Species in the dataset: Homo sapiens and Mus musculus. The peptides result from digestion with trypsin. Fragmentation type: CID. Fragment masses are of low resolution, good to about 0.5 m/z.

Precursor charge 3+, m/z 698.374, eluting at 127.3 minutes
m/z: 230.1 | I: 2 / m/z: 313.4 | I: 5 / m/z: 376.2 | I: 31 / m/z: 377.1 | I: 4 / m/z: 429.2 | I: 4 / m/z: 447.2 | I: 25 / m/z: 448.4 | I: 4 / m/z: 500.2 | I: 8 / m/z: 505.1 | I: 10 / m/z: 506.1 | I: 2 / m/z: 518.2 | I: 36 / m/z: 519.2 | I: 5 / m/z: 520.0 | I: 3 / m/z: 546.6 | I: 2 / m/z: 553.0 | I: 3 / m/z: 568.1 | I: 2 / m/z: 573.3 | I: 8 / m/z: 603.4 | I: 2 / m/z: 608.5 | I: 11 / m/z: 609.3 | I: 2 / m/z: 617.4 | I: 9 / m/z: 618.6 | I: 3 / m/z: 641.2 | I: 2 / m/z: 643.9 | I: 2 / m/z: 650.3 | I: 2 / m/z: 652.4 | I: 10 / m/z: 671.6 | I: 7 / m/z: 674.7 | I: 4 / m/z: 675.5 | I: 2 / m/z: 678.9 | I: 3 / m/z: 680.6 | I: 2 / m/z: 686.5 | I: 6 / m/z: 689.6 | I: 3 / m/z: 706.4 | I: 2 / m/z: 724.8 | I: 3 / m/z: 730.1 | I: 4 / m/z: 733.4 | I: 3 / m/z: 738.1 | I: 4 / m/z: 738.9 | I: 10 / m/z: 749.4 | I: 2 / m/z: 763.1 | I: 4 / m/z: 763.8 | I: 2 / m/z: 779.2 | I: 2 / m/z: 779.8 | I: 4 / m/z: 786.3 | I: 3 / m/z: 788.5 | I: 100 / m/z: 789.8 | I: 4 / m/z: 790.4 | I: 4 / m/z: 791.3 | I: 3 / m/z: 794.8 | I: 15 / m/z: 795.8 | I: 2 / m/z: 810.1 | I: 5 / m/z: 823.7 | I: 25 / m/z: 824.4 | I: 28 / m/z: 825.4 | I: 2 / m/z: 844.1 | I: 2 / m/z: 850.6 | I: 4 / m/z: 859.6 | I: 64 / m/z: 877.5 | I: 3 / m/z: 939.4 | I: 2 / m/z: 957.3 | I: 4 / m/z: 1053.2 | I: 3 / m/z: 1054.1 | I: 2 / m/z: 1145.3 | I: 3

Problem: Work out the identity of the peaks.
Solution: 376.2 -> y1 | 377.1 -> y1 isotope | 429.2 -> y2-H2O | 447.2 -> y2 | 448.4 -> y2 isotope | 500.2 -> y3-H2O | 518.2 -> y3 | 519.2 -> y3 isotope | 608.5 -> b9-H2O^2+ | 617.4 -> y4 or b9^2+ | 738.9 -> b11^2+ | 788.5 -> b12^2+ | 824.4 -> b13^2+ | 859.6 -> b14^2+

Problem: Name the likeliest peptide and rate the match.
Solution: [TMT6plex]-SASATYFFEDQVAAK[TMT6plex], probability 90%

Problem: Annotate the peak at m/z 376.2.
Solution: The ion y1 accounts for m/z 376.2: the last residue (K), charge 1+.

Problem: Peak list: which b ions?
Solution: b11, b12, b13 and b14.

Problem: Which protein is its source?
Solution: Platelet-activating factor acetylhydrolase (Pla2g7, Q60963, Mus musculus), residues 182 to 196.